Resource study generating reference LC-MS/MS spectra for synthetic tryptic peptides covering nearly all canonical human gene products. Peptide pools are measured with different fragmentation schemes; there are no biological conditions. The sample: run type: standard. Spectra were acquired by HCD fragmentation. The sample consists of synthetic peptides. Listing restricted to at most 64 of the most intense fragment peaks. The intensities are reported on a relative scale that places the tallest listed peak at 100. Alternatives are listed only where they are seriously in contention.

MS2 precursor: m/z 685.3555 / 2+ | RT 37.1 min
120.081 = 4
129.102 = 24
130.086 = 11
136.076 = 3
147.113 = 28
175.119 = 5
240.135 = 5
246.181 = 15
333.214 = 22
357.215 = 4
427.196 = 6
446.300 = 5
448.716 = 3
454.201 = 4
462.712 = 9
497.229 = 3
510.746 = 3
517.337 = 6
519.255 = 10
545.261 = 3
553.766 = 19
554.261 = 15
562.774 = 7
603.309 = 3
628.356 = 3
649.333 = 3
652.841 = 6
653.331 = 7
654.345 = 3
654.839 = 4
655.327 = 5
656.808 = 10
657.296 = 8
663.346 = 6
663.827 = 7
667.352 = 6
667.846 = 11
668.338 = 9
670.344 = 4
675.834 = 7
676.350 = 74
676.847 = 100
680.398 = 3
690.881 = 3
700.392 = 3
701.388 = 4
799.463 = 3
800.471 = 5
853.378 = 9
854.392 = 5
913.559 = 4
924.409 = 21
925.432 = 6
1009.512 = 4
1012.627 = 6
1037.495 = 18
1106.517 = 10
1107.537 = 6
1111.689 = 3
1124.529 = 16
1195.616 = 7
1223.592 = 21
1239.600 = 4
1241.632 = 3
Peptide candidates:
* QRNC(+57.02)FFALSVK: 99%
Modifications: carbamidomethylation on C4; Molecular formula: C61H96N18O16S; Monoisotopic mass: 1368.6972 Da; Cleavages seen: 6 of 10; Precursor neutral mass: 1368.696 Da; Stretches of unproven order: R2-F6
Labelled peaks:
120.081 = 4 <immonium F>
129.102 = 24 <y1-H2O>
130.086 = 11 <y1-NH3>
136.076 = 3 <?>
147.113 = 28 <y1>
175.119 = 5 <?>
240.135 = 5 <?>
246.181 = 15 <y2>
333.214 = 22 <y3>
357.215 = 4 <?>
427.196 = 6 <b6++>
446.300 = 5 <y4>
448.716 = 3 <?>
454.201 = 4 <b7-NH3++>
462.712 = 9 <b7++>
497.229 = 3 <?>
510.746 = 3 <b8-NH3++>
517.337 = 6 <y5>
519.255 = 10 <b8++>
545.261 = 3 <?>
553.766 = 19 <b9-H2O++>
554.261 = 15 <b9-NH3++>
562.774 = 7 <b9++>
603.309 = 3 <b10-H2O++>
628.356 = 3 <?>
649.333 = 3 <?>
652.841 = 6 <?>
653.331 = 7 <?>
654.345 = 3 <?>
654.839 = 4 <?>
655.327 = 5 <?>
656.808 = 10 <?>
657.296 = 8 <?>
663.346 = 6 <?>
663.827 = 7 <?>
667.352 = 6 <?>
667.846 = 11 <?>
668.338 = 9 <?>
670.344 = 4 <?>
675.834 = 7 <?>
676.350 = 74 <precursor-H2O++>
676.847 = 100 <precursor-NH3++>
680.398 = 3 <?>
690.881 = 3 <?>
700.392 = 3 <?>
701.388 = 4 <?>
799.463 = 3 <?>
800.471 = 5 <?>
853.378 = 9 <b6>
854.392 = 5 <?>
913.559 = 4 <?>
924.409 = 21 <b7>
925.432 = 6 <?>
1009.512 = 4 <?>
1012.627 = 6 <?>
1037.495 = 18 <b8>
1106.517 = 10 <b9-H2O>
1107.537 = 6 <?>
1111.689 = 3 <?>
1124.529 = 16 <b9>
1195.616 = 7 <?>
1223.592 = 21 <b10>
1239.600 = 4 <?>
1241.632 = 3 <y10>